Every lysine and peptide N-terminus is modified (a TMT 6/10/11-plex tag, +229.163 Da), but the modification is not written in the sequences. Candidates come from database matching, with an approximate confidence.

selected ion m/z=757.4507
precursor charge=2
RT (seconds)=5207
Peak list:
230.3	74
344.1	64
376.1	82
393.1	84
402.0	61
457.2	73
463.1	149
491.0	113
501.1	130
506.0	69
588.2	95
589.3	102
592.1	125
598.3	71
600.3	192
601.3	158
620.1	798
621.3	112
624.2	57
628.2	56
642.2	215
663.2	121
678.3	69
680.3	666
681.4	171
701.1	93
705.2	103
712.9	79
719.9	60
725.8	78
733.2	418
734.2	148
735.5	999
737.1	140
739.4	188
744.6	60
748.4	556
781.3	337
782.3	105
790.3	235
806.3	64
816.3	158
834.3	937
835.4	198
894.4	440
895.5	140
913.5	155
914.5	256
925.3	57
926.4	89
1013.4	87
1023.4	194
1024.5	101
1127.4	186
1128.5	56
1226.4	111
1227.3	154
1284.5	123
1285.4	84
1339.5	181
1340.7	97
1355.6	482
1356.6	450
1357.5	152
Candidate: GGFEITPPVVLR
How sure: 99%
PTMs: only the fixed ones
Theoretical neutral mass: 1512.8867 Da
Matched intensity: 55%
Cleavages seen: 8 of 11
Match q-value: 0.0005
From protein: Nucleophosmin (NPM1, P06748)
Species: Homo sapiens
Order not fixed by the main ion series: G1-G2, P7-V9
Ion assignments: 680.3 is y6, 781.3 is y7, 894.4 is y8, 1023.4 is y9, 344.1 is b2, 491.0 is b3, 620.1 is b4, 733.2 is b5, 834.3 is b6, 1127.4 is b9, 1226.4 is b10, 1339.5 is b11, 663.2 is y6-NH3, 816.3 is b6-H2O, 463.1 is a3, 592.1 is a4, 705.2 is a5, 806.3 is a6, 748.4 is precursor-H2O^2+, 621.3 is b4 isotope, 681.4 is y6 isotope, 734.2 is b5 isotope, 782.3 is y7 isotope, 835.4 is b6 isotope, 895.5 is y8 isotope, 1024.5 is y9 isotope, 1128.5 is b9 isotope, 1340.7 is b11 isotope

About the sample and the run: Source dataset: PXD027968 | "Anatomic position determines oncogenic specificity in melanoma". The sample is from Homo sapiens. Recorded for this sample: strain: WM3918; material: melanoma cells; genotype: CRKL overexpression; extract: anti-V5 immunoprecipitation; multiplexed groups: V5-tagged CRKL bait (6 replicates) and untagged CRKL control (5 replicates). Digest: trypsin. The mass spectrometer used was Orbitrap Fusion Lumos, with CID as the fragmentation method. Low-resolution MS/MS; allow 0.5 m/z on fragment masses.